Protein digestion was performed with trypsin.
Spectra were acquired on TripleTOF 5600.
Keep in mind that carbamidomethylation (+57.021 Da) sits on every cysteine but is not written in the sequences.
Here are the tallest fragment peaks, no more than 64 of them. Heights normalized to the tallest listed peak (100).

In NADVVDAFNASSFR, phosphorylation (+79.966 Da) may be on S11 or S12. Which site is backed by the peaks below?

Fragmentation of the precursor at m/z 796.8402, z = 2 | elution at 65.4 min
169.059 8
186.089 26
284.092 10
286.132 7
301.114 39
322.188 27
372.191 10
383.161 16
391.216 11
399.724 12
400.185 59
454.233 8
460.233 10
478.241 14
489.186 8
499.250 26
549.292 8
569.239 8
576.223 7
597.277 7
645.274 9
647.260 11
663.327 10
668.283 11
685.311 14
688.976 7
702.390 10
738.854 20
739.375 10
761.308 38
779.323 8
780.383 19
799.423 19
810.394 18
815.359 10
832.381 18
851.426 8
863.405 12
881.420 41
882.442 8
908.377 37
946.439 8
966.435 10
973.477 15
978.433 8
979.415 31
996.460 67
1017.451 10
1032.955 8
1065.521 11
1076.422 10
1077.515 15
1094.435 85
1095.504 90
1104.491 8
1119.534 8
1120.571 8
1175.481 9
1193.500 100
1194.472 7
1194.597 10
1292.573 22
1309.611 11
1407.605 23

Modification at S12 explains y3 at 489.186 and b11 at 1104.491; modification at S11 does not. Localized to S12: NADVVDAFNASS[Phospho]FR.

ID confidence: 98%
Annotation: {"b2-NH3": 169.059, "b2": 186.089, "b3-NH3": 284.092, "b3": 301.114, "y2": 322.188, "a4": 372.191, "b4-NH3": 383.161, "y3-H3PO4": 391.216, "b4": 400.185, "y4-H3PO4": 478.241, "y3": 489.186, "b5": 499.250, "y4": 576.223, "y5": 647.260, "y6-H3PO4": 663.327, "b7-NH3": 668.283, "b7": 685.311, "y6": 761.308, "y7-H3PO4": 810.394, "b8-NH3": 815.359, "b8": 832.381, "y8-H3PO4": 881.420, "y7": 908.377, "b9": 946.439, "y8": 979.415, "y9-H3PO4": 996.460, "b10": 1017.451, "y9-H2O": 1076.422, "y9": 1094.435, "y10-H3PO4": 1095.504, "b11": 1104.491, "y10-H2O": 1175.481, "y10": 1193.500, "y11-H3PO4": 1194.597, "y11": 1292.573, "y12-H3PO4": 1309.611, "y12": 1407.605}